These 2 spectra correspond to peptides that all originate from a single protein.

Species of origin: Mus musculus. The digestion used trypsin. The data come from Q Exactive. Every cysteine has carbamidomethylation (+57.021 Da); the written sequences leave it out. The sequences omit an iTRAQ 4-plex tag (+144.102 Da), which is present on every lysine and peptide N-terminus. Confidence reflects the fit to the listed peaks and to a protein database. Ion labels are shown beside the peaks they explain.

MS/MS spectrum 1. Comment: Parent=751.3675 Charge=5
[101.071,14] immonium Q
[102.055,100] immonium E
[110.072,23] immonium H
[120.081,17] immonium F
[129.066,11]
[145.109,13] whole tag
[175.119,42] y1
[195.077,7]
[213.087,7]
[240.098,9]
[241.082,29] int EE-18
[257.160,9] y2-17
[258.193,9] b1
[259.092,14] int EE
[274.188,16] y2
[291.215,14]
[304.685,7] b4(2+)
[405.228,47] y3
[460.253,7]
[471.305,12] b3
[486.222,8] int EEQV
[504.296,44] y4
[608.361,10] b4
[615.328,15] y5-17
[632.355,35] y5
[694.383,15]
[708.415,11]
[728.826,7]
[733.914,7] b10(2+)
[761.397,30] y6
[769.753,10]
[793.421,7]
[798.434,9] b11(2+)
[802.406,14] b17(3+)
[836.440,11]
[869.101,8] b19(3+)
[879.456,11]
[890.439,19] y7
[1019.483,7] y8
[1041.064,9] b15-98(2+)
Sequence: IVNHLEKESQEFLRS(ph)PEAEEEEEQVMVR
Reliability: 98%

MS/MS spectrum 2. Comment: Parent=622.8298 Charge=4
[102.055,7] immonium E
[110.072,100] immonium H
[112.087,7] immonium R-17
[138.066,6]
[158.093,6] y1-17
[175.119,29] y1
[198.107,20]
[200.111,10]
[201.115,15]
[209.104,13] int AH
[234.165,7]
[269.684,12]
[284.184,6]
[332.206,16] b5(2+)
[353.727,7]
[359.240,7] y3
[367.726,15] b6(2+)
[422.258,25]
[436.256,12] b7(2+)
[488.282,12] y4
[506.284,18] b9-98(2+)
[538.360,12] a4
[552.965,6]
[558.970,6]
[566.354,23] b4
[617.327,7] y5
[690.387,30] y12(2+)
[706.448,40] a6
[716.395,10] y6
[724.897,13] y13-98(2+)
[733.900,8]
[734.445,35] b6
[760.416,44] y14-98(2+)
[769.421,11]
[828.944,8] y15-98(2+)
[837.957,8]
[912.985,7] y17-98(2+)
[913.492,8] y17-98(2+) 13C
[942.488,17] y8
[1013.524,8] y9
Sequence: RPPAPAHAS(ph)PIRAPEVEELAR
Reliability: 99%

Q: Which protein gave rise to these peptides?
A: Nestin (Nes, Q6P5H2).